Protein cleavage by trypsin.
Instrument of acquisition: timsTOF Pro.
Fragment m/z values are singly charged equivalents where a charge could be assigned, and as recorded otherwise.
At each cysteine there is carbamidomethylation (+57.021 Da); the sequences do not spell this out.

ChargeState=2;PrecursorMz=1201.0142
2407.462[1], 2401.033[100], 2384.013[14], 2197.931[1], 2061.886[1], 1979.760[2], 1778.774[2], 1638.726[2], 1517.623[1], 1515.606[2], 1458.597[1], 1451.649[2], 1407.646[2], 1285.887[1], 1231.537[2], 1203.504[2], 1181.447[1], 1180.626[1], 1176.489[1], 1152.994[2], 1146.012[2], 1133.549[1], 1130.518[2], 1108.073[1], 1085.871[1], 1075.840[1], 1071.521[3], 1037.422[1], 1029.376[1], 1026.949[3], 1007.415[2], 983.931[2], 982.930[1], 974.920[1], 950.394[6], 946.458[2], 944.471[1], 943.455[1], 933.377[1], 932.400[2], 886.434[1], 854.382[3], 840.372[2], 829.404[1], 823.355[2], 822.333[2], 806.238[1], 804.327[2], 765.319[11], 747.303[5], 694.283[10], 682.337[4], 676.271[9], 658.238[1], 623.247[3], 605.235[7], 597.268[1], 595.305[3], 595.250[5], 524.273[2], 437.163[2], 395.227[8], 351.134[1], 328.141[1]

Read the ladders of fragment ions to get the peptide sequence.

The precursor sits at m/z 1201.0142 with charge 2+, so the neutral mass is 2400.014 Da.

From a start of water plus a proton (19.018), the y ions read from the C-terminal end:
y ion 395.227: +376.209 = a gap (residues unknown)
y ion 524.273: +129.046 = E
y ion 595.305: +71.032 = A
y ion 682.337: +87.032 = S
y ion 829.404: +147.067 = F
y ion 886.434: +57.030 = G
y ion 943.455: +57.021 = G
y ion 1071.521: +128.066 = Q
y ion 1231.537: +160.016 = C(+57.02)
y ion 1778.774: +547.237 = a gap (residues unknown)
Gap from the last y ion to MH+: 622.25 = a gap (residues unknown)

b series, read from the N-terminus, starting from a proton (1.007):
b ion 437.163: +436.156 = a gap (residues unknown)
b ion 623.247: +186.084 = W
b ion 694.283: +71.036 = A
b ion 765.319: +71.036 = A
b ion 822.333: +57.014 = G
b ion 950.394: +128.061 = Q
b ion 1007.415: +57.021 = G
b ion 1515.606: +508.191 = a gap (residues unknown)

The complement of y 1231.537 lies 163.08 from b 1007.415: Y

These singly charged ions give only part of the sequence: [436.156]WAAGQGYCQGGFSAE[376.209].

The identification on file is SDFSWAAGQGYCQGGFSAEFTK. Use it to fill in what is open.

436.156 Da is SDFS, whose residues add up to 436.159.
376.209 Da is FTK, whose residues add up to 376.211.
Peptide mass: 2400.012 Da (calculated).

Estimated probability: 0.99
What each peak is:
b7: 765.319
b6: 694.283
b6-H2O: 676.271
y3: 395.227
b5-H2O: 605.235
b9: 950.394
a5: 595.250
b7-H2O: 747.303
y6: 682.337
y10: 1071.521
y16(2+): 854.382
y5: 595.305
b5: 623.247
y11: 1231.537
b8: 822.333
y4: 524.273
y17: 1778.774
b4: 437.163
y13: 1451.649
b10: 1007.415
b14: 1515.606
b9-H2O: 932.400
b8-H2O: 804.327
b9-NH3: 933.377
y7: 829.404
y18(2+): 982.930
y8: 886.434
b13: 1458.597
y9: 943.455